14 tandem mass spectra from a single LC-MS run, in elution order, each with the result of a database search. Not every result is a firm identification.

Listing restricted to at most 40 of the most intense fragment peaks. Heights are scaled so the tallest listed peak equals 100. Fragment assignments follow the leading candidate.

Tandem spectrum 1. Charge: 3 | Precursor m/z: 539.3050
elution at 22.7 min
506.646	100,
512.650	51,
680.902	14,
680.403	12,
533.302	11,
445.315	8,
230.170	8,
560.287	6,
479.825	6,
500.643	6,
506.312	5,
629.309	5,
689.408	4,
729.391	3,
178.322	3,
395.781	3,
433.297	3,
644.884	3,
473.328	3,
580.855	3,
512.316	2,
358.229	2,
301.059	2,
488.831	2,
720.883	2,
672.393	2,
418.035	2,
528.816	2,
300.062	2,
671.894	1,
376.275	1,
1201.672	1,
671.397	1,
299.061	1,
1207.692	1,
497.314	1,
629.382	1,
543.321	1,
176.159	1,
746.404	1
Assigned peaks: y1 +K[TMT6plex] (376.275), y2 +G (433.297), y3(2+) +K[TMT6plex] (395.781), y4(2+) +V (445.315), y5(2+) +S[Phospho] (528.816), b1 +[TMT6plex]-Q (358.229), b3 +SD (560.287), y5-H3PO4(2+) (479.825), y7-H3PO4(2+) (580.855), b4-H3PO4 (629.309), b6-H3PO4(2+) (543.321), parent-H3PO4(3+) (506.646), parent-H2O(3+) (533.302), intact tag (230.170)
Sequence: [TMT6plex]-QSDS[Phospho]VK[TMT6plex]GK[TMT6plex] [0.99]
Matched intensity: 55% | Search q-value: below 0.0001 | Organism: Mus musculus

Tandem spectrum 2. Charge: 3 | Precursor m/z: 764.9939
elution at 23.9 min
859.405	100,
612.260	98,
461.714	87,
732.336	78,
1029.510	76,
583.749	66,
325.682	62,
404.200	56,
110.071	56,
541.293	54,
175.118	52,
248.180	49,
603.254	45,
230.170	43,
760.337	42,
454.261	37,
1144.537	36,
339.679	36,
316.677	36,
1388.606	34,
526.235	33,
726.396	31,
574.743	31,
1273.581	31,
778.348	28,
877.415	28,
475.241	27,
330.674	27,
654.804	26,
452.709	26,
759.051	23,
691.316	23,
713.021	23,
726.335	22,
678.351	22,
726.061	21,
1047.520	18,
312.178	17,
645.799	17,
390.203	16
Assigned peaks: y1 +R (175.118), y2 +H (312.178), y3 +Y (475.241), y5 +SE (691.316), b2 +[TMT6plex]-SH (454.261), b3 +S (541.293), b4 +H (678.351), b4(2+) (339.679), b5(2+) +E (404.200), b6(2+) +D (461.714), b7(2+) +E (526.235), b8(2+) +D (583.749), b9(2+) +G (612.260), y6-H3PO4 (760.337), y7-H3PO4 (859.405), y9-H3PO4 (1029.510), y10-H3PO4 (1144.537), y11-H3PO4 (1273.581), y12-H3PO4 (1388.606), b4-H2O(2+) (330.674), b6-H2O(2+) (452.709), b8-H2O(2+) (574.743), b9-H2O(2+) (603.254), parent-H3PO4(3+) (732.336), immonium H (110.071), intact tag (230.170)
Sequence: [TMT6plex]-SHSHEDEDGIVS[Phospho]SEYHR [0.90]; or [TMT6plex]-SHSHEDEDGIVSS[Phospho]EYHR [0.05]
The doubt is over which residue is modified.
Matched intensity: 76% | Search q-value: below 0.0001 | Organism: Mus musculus

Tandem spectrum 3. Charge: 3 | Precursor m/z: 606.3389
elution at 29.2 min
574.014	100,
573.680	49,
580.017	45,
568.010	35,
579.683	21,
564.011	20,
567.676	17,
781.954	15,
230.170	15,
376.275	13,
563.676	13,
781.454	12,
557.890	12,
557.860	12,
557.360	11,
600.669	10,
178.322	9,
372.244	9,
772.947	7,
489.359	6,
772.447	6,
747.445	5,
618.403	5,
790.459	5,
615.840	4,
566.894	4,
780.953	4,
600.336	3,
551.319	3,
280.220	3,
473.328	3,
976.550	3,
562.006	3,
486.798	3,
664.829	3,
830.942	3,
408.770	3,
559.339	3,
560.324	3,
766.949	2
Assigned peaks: y1 +K[TMT6plex] (376.275), y2 +I (489.359), y3 +E (618.403), y4 +E (747.445), y6 +TQ (976.550), b7(2+) (664.829), b3-H3PO4(2+) (372.244), b5-H3PO4(2+) (486.798), b6-H3PO4(2+) (551.319), b7-H3PO4(2+) (615.840), parent-H3PO4(3+) (573.680), parent-H2O(3+) (600.336), parent-NH3(3+) (600.669), intact tag (230.170), parent-H3PO4(3+)+i (574.014)
Sequence: [TMT6plex]-K[TMT6plex]SS[Phospho]TQEEIK[TMT6plex] [0.75]; or [TMT6plex]-K[TMT6plex]S[Phospho]STQEEIK[TMT6plex] [0.20]
The doubt is over which residue is modified.
Organism: Mus musculus

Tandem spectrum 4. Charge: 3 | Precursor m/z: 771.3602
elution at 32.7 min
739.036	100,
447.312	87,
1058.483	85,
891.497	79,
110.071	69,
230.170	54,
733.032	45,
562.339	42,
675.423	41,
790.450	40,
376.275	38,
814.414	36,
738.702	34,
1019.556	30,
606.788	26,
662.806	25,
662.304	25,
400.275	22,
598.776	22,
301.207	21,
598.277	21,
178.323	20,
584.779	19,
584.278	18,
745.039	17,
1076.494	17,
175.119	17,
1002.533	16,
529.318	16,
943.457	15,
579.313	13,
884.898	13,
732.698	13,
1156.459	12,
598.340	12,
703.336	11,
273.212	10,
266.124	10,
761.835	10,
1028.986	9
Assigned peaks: y1 +K[TMT6plex] (376.275), y2 +A (447.312), y3 +D (562.339), y4 +L (675.423), y5 +D (790.450), y6 +T (891.497), y7 +Q (1019.556), b1 +[TMT6plex]-A (301.207), b2 +V (400.275), b3 +E (529.318), b8 (1156.459), y7-NH3 (1002.533), b4-H3PO4 (598.340), b6-H3PO4 (814.414), b7-H3PO4 (943.457), b8-H3PO4 (1058.483), b9-H3PO4(2+) (598.277), b10-H3PO4(2+) (662.304), a1 (273.212), parent-H3PO4(3+) (738.702), internal HQ (266.124), immonium H (110.071), intact tag (230.170), b9-H3PO4(2+)+i (598.776), b10-H3PO4(2+)+i (662.806)
Sequence: [TMT6plex]-AVES[Phospho]TDEDHQTDLDAK[TMT6plex] [0.75]; or [TMT6plex]-AVEST[Phospho]DEDHQTDLDAK[TMT6plex] [0.25]
The doubt is over which residue is modified.
Organism: Mus musculus

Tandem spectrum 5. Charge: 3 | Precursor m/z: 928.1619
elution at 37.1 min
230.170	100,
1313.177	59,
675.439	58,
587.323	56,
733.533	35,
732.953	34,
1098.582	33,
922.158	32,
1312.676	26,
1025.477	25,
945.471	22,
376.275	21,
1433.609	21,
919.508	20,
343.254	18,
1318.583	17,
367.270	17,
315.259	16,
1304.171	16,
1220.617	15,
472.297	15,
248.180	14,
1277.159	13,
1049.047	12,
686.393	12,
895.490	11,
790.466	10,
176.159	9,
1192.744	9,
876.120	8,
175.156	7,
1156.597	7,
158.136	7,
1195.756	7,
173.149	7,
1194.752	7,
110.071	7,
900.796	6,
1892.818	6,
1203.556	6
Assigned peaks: y1 +K[TMT6plex] (376.275), y2 +K[TMT6plex] (733.533), y2(2+) (367.270), y6(2+) (675.439), y7(2+) +D (732.953), y8(2+) +D (790.466), y10(2+) +EE (919.508), y13(2+) +GSD (1049.047), y14(2+) +V (1098.582), y16(2+) +ED (1220.617), b1 +[TMT6plex]-I (343.254), b2 +E (472.297), b3 +D (587.323), b4 +V (686.393), b7 +GSD (945.471), b9 +EE (1203.556), b10 +D (1318.583), b11 +D (1433.609), b15(2+) (1025.477), a1 (315.259), parent-H2O(3+) (922.158), intact tag (230.170)
Sequence: [TMT6plex]-IEDVGSDEEDDSGK[TMT6plex]DK[TMT6plex]K[TMT6plex] [0.99]
Matched intensity: 73% | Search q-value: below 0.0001 | Organism: Mus musculus

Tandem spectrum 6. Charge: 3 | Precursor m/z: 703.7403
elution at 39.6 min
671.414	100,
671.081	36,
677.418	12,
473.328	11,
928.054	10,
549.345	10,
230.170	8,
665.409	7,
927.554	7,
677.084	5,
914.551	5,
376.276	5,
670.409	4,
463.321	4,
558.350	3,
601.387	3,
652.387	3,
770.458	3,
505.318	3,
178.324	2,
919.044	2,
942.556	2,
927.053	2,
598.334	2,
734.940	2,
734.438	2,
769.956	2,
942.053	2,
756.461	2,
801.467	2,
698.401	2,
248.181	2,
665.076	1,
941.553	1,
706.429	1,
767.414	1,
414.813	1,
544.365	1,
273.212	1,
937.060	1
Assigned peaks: y1 +K[TMT6plex] (376.276), y2 +P (473.328), y3 +A (544.365), y4 +G (601.387), y6 +EA (801.467), y7 +L (914.551), b6(2+) (598.334), b4-H3PO4(2+) (463.321), b6-H3PO4(2+) (549.345), b8-H3PO4(2+) (670.409), b10-H3PO4(2+) (734.438), b11-H3PO4(2+) (769.956), parent-H3PO4(3+) (671.081), intact tag (230.170), b10-H3PO4(2+)+i (734.940), b11-H3PO4(2+)+i (770.458)
Sequence: [TMT6plex]-RK[TMT6plex]LS[Phospho]GDLEAGAPK[TMT6plex] [0.99]
Matched intensity: 36% | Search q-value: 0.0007 | Organism: Mus musculus

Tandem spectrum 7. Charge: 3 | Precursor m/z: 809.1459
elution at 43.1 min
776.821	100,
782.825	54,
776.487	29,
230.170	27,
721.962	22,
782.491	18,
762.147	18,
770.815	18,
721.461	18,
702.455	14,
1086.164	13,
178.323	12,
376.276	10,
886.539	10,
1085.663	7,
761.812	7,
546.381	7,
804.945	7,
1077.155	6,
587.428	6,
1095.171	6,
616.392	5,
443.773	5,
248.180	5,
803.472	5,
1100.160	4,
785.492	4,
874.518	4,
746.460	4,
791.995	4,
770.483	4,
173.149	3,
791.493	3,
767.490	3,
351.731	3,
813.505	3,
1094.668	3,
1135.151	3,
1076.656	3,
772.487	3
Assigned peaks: y1 +K[TMT6plex] (376.276), y3 +GI (546.381), y5 +AE (746.460), y6 +Q (874.518), y7(2+) +K[TMT6plex] (616.392), y9(2+) +PI (721.461), b1 +[TMT6plex]-K[TMT6plex] (587.428), b2 +D (702.455), b2(2+) (351.731), y11-H3PO4(2+) (813.505), b3-H2O (785.492), b4-H3PO4 (886.539), b4-H3PO4(2+) (443.773), b8-H3PO4(2+) (791.493), parent-H3PO4(3+) (776.487), parent-NH3(3+) (803.472), intact tag (230.170), y9(2+)+i (721.962), b8-H3PO4(2+)+i (791.995)
Sequence: [TMT6plex]-K[TMT6plex]DTT[Phospho]PIK[TMT6plex]QAEGIK[TMT6plex] [0.75]; or [TMT6plex]-K[TMT6plex]DT[Phospho]TPIK[TMT6plex]QAEGIK[TMT6plex] [0.25]
The doubt is over which residue is modified.
Organism: Mus musculus

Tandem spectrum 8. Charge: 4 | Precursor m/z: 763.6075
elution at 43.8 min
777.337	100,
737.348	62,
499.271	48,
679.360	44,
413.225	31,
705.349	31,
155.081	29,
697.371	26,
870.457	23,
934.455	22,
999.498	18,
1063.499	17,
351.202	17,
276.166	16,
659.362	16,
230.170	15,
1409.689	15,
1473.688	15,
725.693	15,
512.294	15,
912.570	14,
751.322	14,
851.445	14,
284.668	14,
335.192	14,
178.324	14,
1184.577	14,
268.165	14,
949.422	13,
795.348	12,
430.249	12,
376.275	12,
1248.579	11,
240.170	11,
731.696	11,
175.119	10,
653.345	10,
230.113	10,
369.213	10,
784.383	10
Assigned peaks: y1 +R (175.119), y2 +T (276.166), y3 +H (413.225), y4 +V (512.294), y5 +F (659.362), y8 +GAM[Oxidation] (934.455), y9 +E (1063.499), y11 +GQ (1248.579), y14 +PGA (1473.688), y14(2+) (737.348), b2 +[TMT6plex]-AE (430.249), b5 +S[Phospho]PT (795.348), b7 +PG (949.422), y8-CH4SO (870.457), y9-CH4SO (999.498), y11-CH4SO (1184.577), y14-CH4SO (1409.689), y14-CH4SO(2+) (705.349), b3-H3PO4 (499.271), b5-H3PO4 (697.371), b5-H2O (777.337), b7-H3PO4 (851.445), internal PG (155.081), internal TQ (230.113), internal PGL (268.165), internal TPGL (369.213), intact tag (230.170)
Sequence: [TMT6plex]-AES[Phospho]PTPGLTQGTEPGAGQEGAM[Oxidation]FVHTR [0.99]
Matched intensity: 76% | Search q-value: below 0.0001 | Organism: Mus musculus

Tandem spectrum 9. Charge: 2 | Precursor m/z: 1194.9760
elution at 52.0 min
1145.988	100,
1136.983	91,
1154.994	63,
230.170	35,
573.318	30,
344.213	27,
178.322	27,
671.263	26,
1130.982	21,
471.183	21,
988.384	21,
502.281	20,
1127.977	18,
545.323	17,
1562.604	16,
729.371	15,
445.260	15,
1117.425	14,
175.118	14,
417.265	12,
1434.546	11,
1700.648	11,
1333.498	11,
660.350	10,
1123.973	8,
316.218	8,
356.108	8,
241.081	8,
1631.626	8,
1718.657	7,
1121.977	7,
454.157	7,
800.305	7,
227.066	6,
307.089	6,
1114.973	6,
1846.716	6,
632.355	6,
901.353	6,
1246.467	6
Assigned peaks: y1 +R (175.118), y3 +FC[Methylthio] (471.183), y5 +AE (671.263), y6 +E (800.305), y7 +T (901.353), y8 +S (988.384), y9 +E (1117.425), y10 +E (1246.467), y11 +S (1333.498), y12 +T (1434.546), y14 +GA (1562.604), b1 +[TMT6plex]-N (344.213), b2 +T (445.260), b3 +G (502.281), b4 +A (573.318), b5 +S (660.350), y2-NH3 (307.089), y3-NH3 (454.157), y15-H3PO4 (1631.626), y16-H3PO4 (1718.657), y18-H3PO4 (1846.716), b6-H3PO4 (729.371), a1 (316.218), a2 (417.265), a4 (545.323), a5 (632.355), parent-H3PO4(2+) (1145.988), intact tag (230.170)
Sequence: [TMT6plex]-NTGASS[Phospho]GATSEESTEAEFC[Methylthio]R [0.99]
Matched intensity: 64% | Organism: Mus musculus

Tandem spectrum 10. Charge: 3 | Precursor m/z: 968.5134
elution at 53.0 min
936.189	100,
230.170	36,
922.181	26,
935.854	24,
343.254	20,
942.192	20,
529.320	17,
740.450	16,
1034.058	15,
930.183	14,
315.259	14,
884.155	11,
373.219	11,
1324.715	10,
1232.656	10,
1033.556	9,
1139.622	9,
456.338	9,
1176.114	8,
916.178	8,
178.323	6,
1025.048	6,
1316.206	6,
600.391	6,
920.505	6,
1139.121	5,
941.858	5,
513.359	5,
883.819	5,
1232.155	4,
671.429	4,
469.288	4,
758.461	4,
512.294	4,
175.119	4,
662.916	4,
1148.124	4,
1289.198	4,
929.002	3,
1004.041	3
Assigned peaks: y1 +R (175.119), y3 +PT (373.219), y4 +R (529.320), y9(2+) (662.916), y13(2+) (920.505), y15(2+) +PE (1033.556), b1 +[TMT6plex]-I (343.254), b2 +L (456.338), b3 +G (513.359), b4 +S (600.391), b5 +A (671.429), y4-NH3 (512.294), y20-H3PO4(2+) (1232.155), b6-H3PO4 (740.450), b17-H3PO4(2+) (1139.121), a1 (315.259), parent-H3PO4(3+) (935.854), intact tag (230.170), y15(2+)+i (1034.058), b17-H3PO4(2+)+i (1139.622), y20-H3PO4(2+)+i (1232.656)
Sequence: [TMT6plex]-ILGSAS[Phospho]PEEEQEK[TMT6plex]PILDRPTR [0.99]
Matched intensity: 48% | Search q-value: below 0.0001 | Organism: Mus musculus

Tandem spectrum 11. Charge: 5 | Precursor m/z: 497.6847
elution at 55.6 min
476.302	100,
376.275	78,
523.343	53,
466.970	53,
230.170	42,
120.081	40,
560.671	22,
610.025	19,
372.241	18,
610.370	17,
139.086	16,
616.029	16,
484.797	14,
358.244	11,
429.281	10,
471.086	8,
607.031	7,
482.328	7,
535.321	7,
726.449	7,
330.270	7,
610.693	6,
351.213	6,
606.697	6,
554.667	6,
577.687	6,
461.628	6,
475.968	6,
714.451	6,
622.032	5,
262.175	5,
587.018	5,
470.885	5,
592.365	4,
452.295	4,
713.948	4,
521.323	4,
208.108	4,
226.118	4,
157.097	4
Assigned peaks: y1 +K[TMT6plex] (376.275), y2 +F (523.343), y2(2+) (262.175), y3 +S (610.370), b4(2+) (372.241), b6(2+) +PQ (484.797), b7(2+) +T (535.321), b8(2+) +K[TMT6plex] (713.948), b8(3+) (476.302), y3-H2O (592.365), b2-NH3 (482.328), b4-NH3 (726.449), internal PQ (226.118), immonium F (120.081), intact tag (230.170), b8(2+)+i (714.451)
Sequence: [TMT6plex]-RLPFPQTK[TMT6plex]PSS[Phospho]PSFK[TMT6plex] [0.60]; or [TMT6plex]-RLPFPQTK[TMT6plex]PS[Phospho]SPSFK[TMT6plex] [0.20]; or [TMT6plex]-RLPFPQTK[TMT6plex]PSSPS[Phospho]FK[TMT6plex] [0.20]
The doubt is over which residue is modified.
Organism: Mus musculus

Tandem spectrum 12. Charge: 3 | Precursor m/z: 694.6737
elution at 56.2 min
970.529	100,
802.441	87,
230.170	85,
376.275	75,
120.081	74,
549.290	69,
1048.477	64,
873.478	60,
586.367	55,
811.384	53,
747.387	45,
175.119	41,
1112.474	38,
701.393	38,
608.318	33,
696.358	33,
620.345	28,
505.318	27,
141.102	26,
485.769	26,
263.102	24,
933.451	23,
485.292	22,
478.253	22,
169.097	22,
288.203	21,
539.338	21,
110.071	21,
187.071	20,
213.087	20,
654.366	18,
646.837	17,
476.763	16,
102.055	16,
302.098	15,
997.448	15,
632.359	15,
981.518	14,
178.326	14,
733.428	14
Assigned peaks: y1 +R (175.119), y2 +L (288.203), y5 +NAL (586.367), y6 +D (701.393), y7 +T (802.441), y8 +A (873.478), y9 +P (970.529), y9(2+) (485.769), b2 +[TMT6plex]-M[Oxidation]T (478.253), b3 +A (549.290), b4 +F (696.358), b5 +D (811.384), b7 +AD (997.448), b8 +D (1112.474), y9-H2O(2+) (476.763), b3-CH4SO (485.292), b4-CH4SO (632.359), b5-CH4SO (747.387), b7-CH4SO (933.451), b8-CH4SO (1048.477), internal PA-CO (141.102), internal PA (169.097), internal DA (187.071), internal DP (213.087), internal FD (263.102), internal DAD (302.098), immonium F (120.081), intact tag (230.170)
Sequence: [TMT6plex]-M[Oxidation]TAFDADDPATDNALLR [0.99]
Matched intensity: 79% | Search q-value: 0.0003

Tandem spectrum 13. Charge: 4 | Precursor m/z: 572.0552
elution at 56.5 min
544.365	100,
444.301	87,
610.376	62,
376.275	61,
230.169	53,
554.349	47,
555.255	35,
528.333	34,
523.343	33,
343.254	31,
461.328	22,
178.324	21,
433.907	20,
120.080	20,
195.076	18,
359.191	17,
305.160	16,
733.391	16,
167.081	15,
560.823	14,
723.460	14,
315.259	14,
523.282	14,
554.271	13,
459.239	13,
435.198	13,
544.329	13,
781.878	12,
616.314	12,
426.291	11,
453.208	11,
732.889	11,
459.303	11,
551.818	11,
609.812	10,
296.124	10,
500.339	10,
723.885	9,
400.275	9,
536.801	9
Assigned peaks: y1 +K[TMT6plex] (376.275), y2 +F (523.343), y3 +S (610.376), y4 +I (723.460), b6(2+) (609.812), b9(2+) +NTE (781.878), b4-H3PO4 (616.314), b6-H3PO4(2+) (560.823), b9-H3PO4(2+) (732.889), immonium F (120.080), intact tag (230.169), b9-H3PO4(2+)+i (733.391)
Sequence: [TMT6plex]-S[Phospho]ESTFK[TMT6plex]NTEISFK[TMT6plex] [0.45]; or [TMT6plex]-SES[Phospho]TFK[TMT6plex]NTEISFK[TMT6plex] [0.30]; or [TMT6plex]-SEST[Phospho]FK[TMT6plex]NTEISFK[TMT6plex] [0.20]
The doubt is over which residue is modified.
Organism: Mus musculus

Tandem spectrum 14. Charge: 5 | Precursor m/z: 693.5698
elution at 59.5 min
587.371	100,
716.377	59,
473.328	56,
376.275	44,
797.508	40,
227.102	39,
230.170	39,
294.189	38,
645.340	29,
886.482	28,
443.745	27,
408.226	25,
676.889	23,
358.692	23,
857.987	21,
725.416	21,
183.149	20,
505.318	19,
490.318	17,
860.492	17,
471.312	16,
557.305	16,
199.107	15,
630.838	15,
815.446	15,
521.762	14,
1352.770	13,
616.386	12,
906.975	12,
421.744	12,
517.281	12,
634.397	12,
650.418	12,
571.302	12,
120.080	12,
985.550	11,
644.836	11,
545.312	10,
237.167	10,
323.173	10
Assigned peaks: y1 +K[TMT6plex] (376.275), y2 +N (490.318), y3 +P (587.371), y3(2+) (294.189), y5 +PL (797.508), b3 +[TMT6plex]-ESA (517.281), b4 +Q (645.340), b5 +A (716.377), b6 +V (815.446), b7 +A (886.482), b8 +V (985.550), intact tag (230.170)
Sequence: [TMT6plex]-ESAQAVAVALS[Phospho]PK[TMT6plex]ESSEDTEVPLPNK[TMT6plex] [0.60]; or [TMT6plex]-ESAQAVAVALSPK[TMT6plex]ES[Phospho]SEDTEVPLPNK[TMT6plex] [0.10]; or [TMT6plex]-ESAQAVAVALSPK[TMT6plex]ESS[Phospho]EDTEVPLPNK[TMT6plex] [0.10]; or [TMT6plex]-ESAQAVAVALSPK[TMT6plex]ESSEDT[Phospho]EVPLPNK[TMT6plex] [0.05]
The doubt is over which residue is modified.
Organism: Mus musculus

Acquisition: Sample source (organism): Mus musculus. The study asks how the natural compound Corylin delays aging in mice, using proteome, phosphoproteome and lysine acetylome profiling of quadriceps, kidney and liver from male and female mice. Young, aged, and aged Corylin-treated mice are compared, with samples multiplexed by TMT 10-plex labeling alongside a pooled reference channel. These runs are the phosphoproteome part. Sample conditions: strain: C57BL/6J; material: quadriceps muscle; extract: TiO2 phosphopeptide enrichment (acetyl-lysine flow-through); sex: female; mixed groups: young, aged, aged + Corylin, pooled reference. Digestion was done with trypsin. Mass spectrometer used: Orbitrap Fusion Lumos.